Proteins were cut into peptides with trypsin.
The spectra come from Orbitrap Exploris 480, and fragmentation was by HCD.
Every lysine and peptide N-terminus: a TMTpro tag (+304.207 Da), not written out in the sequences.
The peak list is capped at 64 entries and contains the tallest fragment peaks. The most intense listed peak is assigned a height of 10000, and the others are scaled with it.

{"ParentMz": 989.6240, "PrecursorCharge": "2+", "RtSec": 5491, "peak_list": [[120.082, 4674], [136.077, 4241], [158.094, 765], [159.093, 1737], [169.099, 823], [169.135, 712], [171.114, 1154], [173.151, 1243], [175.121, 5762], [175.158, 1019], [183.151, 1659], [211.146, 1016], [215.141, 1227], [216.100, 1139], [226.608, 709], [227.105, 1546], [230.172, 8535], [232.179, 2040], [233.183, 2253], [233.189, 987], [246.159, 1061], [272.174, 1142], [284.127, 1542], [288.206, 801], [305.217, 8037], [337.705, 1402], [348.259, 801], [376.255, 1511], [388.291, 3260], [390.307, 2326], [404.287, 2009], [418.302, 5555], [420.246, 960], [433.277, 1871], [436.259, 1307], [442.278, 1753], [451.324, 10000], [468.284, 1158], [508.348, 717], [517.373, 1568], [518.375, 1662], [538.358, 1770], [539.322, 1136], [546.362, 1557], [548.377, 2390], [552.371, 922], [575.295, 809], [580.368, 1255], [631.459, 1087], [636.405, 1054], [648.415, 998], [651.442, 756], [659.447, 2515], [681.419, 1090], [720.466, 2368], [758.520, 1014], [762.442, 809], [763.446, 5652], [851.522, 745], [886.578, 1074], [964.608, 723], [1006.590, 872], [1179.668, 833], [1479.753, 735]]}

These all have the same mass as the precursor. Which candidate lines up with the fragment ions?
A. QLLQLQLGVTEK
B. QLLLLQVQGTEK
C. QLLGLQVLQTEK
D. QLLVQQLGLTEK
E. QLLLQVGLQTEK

Answer D: QLLVQQLGLTEK.

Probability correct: 0.99
Peaks accounted for: y1 at 451.324 | whole tag at 305.217 | b3 at 659.447 | b1 at 433.277 | b2 at 546.362 | y2 at 580.368 | y3 at 681.419 | b5 at 886.578 | b4 at 758.520 | y5 at 851.522 | y6 at 964.608